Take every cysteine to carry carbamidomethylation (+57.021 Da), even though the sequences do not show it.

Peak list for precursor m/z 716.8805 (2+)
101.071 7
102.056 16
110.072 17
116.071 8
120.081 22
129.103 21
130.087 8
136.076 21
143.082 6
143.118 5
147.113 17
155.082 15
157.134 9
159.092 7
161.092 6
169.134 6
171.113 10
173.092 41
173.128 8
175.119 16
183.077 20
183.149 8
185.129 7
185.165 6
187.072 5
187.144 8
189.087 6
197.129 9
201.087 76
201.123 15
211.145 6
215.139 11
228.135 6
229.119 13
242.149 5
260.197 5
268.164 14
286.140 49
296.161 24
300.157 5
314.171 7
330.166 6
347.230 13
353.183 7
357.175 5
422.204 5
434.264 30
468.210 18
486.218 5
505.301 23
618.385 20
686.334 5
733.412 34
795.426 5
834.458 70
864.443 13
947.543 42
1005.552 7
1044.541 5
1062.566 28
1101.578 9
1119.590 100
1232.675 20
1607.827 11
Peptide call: EALGDLTDLASSLK
Confidence: high
Modified residues: none; Formula: C61H105N15O24; Bond coverage: 12 of 13; From protein: Chromosome-partitioning protein Spo0J (spo0C, A0ABY3ZF15); Location: 58-71; Taxon: Streptomyces rimosus; Measured neutral mass: 1431.746 Da
Matched peaks:
y1	147.113
y2	260.197
y3	347.230
y4	434.264
y5	505.301
y6	618.385
y7	733.412
y8	834.458
y9	947.543
y10	1062.566
y11	1119.590
y12	1232.675
b2	201.087
b3	314.171
b5	486.218
y1-H2O	129.103
y1-NH3	130.087
y11-H2O	1101.578
b2-H2O	183.077
b3-H2O	296.161
b4-H2O	353.183
b5-H2O	468.210
a1	102.056
a2	173.092
internal-LG-CO	143.118
internal-AL-CO	157.134
internal-LG	171.113
internal-SL-CO	173.128
internal-AL	185.129
internal-LT-CO	187.144
internal-LT-H2O	197.129
internal-SL	201.123
internal-LT	215.139
internal-DL	229.119
internal-ALG	242.149
internal-LGD	286.140
internal-DLA	300.157
internal-DLT	330.166
internal-ALGD	357.175

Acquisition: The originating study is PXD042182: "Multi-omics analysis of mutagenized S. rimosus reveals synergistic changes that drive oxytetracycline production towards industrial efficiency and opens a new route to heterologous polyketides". Biological source: Streptomyces rimosus subsp. rimosus. Conditions of this sample: material: cells. Proteolysis: trypsin. Instrument = Q Exactive HF. Note that fragments of known charge are reported as if singly charged.